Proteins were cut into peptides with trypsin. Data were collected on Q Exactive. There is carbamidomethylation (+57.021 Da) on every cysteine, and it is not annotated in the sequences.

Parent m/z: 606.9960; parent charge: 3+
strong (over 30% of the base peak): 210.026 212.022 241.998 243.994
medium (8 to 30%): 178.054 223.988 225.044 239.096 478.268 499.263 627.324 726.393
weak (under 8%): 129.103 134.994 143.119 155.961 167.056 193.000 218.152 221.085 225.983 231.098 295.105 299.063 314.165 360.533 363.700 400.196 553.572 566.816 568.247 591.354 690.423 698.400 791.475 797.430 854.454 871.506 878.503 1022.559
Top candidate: RDQVQVAGSSTVLPYAK
Reliability: 99%
PTMs: none
Intensity explained: 26%
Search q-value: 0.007
Measured neutral mass: 1817.966 Da
Peptide ends: one end was not made by the enzyme
Fragment annotation: 218.152 y2 | 478.268 y4 | 591.354 y5 | 690.423 y6 | 791.475 y7 | 878.503 y8 | 1022.559 y10 | 400.196 b3 | 499.263 b4 | 627.324 b5 | 314.165 b5^2 | 726.393 b6 | 363.700 b6^2 | 797.430 b7 | 854.454 b8 | 129.103 y1-H2O | 698.400 a6